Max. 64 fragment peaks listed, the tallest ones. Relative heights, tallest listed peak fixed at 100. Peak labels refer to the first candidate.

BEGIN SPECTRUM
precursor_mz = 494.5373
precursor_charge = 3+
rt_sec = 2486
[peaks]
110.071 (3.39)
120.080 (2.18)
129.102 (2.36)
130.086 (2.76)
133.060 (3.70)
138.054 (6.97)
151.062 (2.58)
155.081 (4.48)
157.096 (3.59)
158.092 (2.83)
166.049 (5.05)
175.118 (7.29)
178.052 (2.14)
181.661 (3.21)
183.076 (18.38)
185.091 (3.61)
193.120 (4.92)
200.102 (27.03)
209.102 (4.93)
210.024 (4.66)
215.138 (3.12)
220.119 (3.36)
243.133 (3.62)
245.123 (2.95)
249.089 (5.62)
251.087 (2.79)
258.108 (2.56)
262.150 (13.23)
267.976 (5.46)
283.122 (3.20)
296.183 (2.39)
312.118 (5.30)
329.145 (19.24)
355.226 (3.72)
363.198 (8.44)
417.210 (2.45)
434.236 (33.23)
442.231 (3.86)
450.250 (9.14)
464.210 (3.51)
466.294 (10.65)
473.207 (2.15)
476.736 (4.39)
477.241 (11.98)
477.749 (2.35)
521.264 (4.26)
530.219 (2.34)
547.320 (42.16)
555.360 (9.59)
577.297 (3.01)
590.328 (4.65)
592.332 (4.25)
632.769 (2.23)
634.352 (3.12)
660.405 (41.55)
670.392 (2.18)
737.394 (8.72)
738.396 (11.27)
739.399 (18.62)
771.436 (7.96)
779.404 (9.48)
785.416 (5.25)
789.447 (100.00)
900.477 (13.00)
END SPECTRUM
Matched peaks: y1 = 175.118; y2 = 262.150; y4 = 464.210; y5 = 577.297; y9++ = 530.219; y1-NH3 = 158.092; y2-NH3 = 245.123; b2-CH4SO = 155.081; imm H = 110.071; imm F = 120.080
Rank 1: AM(ox)GFDDDHISDSR
Confidence: 0.90
Modified residues: oxidation on M2
Formula: C59H88N18O25S
Monoisotopic mass: 1480.5889 Da
Precursor error: +0.8 ppm
Explained intensity: 8%
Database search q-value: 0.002
Taxon: Mycobacterium tuberculosis
Measured neutral mass: 1480.590 Da
Stretches of unproven order: A1-F4, D5-H8, S10-D11
Likely co-fragmented peptide: AQELIATSR (2+, m/z 494.77): b2 = 200.102; b3 = 329.145; y3 = 363.198; y4 = 434.236; b4 = 442.231; y5 = 547.320; y6 = 660.405; y7 = 789.447

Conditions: Derived from Mycobacterium tuberculosis H37Rv. Cleaved with trypsin. These spectra were measured on Orbitrap Eclipse.